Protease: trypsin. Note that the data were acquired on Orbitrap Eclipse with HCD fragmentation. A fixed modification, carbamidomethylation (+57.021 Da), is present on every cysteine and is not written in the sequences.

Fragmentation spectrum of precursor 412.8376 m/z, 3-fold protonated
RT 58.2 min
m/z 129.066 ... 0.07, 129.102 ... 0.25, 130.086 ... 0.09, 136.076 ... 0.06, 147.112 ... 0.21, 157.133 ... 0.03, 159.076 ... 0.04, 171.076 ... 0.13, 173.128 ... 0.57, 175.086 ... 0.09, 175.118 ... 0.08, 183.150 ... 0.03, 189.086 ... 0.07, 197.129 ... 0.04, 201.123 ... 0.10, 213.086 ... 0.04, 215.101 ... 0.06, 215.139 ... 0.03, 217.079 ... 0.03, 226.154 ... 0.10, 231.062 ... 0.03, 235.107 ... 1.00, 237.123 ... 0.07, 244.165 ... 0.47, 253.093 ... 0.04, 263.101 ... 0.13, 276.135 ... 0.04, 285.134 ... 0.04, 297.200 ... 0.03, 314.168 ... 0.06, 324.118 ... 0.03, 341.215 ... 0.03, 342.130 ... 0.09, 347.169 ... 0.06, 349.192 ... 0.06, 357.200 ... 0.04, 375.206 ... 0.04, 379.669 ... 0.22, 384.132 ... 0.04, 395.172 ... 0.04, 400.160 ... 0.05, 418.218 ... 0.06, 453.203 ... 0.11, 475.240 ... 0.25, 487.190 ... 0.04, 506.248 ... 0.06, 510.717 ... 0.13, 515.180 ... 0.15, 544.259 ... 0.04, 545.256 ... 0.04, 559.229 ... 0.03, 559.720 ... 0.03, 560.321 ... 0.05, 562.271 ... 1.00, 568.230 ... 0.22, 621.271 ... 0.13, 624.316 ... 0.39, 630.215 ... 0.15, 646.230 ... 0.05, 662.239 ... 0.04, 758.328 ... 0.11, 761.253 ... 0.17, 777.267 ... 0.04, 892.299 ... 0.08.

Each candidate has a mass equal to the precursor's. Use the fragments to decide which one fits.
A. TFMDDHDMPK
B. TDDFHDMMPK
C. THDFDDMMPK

TDDFHDMMPK, candidate B.

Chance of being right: 0.99
Interpreted peaks:
- 129.102: y1-H2O
- 130.086: y1-NH3
- 147.112: y1
- 189.086: a2
- 217.079: b2
- 226.154: y2-H2O
- 244.165: y2
- 375.206: y3
- 379.669: y6++
- 384.132: int(HDM)
- 400.160: int(DFH)
- 453.203: y7++
- 506.248: y4
- 510.717: y8++
- 559.229: y9-H2O++
- 559.720: y9-NH3++
- 568.230: y9++
- 621.271: y5
- 758.328: y6